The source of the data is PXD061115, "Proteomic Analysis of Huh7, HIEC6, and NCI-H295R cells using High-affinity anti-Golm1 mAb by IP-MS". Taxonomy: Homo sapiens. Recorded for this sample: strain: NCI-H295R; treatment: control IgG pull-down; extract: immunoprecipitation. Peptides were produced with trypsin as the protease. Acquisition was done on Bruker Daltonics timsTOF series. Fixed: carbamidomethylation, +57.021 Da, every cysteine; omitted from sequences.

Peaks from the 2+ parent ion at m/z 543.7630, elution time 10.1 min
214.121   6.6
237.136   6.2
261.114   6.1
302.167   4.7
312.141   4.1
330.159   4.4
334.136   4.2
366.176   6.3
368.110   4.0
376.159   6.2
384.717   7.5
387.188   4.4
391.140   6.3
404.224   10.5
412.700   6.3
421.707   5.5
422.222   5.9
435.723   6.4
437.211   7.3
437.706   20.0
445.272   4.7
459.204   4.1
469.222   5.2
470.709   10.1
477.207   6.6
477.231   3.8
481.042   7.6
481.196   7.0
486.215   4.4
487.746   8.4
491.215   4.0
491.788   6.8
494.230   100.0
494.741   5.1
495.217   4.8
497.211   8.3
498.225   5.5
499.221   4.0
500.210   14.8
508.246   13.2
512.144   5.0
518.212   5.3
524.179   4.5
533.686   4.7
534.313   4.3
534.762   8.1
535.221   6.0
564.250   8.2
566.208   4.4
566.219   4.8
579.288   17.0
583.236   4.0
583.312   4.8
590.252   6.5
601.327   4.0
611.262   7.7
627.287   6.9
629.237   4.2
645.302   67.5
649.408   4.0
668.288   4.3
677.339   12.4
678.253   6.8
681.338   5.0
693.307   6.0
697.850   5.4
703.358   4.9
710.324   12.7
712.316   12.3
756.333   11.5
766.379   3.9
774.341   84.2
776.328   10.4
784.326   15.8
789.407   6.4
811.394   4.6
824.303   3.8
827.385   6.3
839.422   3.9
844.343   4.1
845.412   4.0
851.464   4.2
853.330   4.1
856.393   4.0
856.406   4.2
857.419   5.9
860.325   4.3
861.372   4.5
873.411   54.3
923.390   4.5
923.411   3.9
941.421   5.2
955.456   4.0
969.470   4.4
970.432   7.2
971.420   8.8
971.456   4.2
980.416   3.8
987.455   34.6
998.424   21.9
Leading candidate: VNVEHMTEK
Match confidence: 99%
Elemental formula: C45H75N13O16S; Theoretical neutral mass: 1085.5175 Da; Share of listed intensity explained: 49%; Cleavages seen: 7 of 8; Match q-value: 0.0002; Source protein: ATP-dependent 6-phosphofructokinase, liver type (PFKL, P17858); Location: 606-614; Taxon: Homo sapiens; Measured neutral mass: 1085.511 Da; Residues whose order the peaks leave open: T7-E8
Fragment annotation: 508.246 = y4 | 645.302 = y5 | 774.341 = y6 | 873.411 = y7 | 437.211 = y7^2 | 987.455 = y8 | 494.230 = y8^2 | 214.121 = b2 | 579.288 = b5 | 710.324 = b6 | 470.709 = b8^2 | 491.215 = y4-NH3 | 627.287 = y5-H2O | 756.333 = y6-H2O | 856.393 = y7-NH3 | 970.432 = y8-NH3 | 693.307 = b6-NH3 | 923.390 = b8-NH3 | 534.762 = parent-H2O^2 | 366.176 = internal VEH